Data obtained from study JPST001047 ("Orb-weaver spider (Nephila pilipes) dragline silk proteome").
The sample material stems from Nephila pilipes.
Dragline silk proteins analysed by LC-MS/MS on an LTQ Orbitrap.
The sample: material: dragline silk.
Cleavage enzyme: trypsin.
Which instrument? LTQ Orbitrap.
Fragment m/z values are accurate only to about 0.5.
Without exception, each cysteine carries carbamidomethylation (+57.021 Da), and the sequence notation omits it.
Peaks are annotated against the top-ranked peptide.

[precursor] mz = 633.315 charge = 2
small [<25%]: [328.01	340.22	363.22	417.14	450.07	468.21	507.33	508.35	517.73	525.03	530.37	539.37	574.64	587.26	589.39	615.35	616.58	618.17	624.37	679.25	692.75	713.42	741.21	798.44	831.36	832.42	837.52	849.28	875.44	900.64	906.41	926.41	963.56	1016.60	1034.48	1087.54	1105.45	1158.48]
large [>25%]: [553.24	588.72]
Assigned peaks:
- y6, 417.14
- y8, 587.26
- y10, 741.21
- y11, 798.44
- y12, 926.41
- b4, 340.22
- b5, 468.21
- b8, 679.25
- b10, 849.28
- b11, 906.41
- b12, 963.56
- b13, 1034.48
- b14, 1105.45
- b10-H2O, 831.36
- b10-NH3, 832.42
- b14-H2O, 1087.54
- b15-H2O, 1158.48
- parent-H2O²⁺, 624.37
ID: GPGQQGPGGLGGAAAA (confidence 99%)
Calculated monoisotopic mass: 1264.6160 Da; Cleavages seen: 9 of 15; Specificity: one end was not made by the enzyme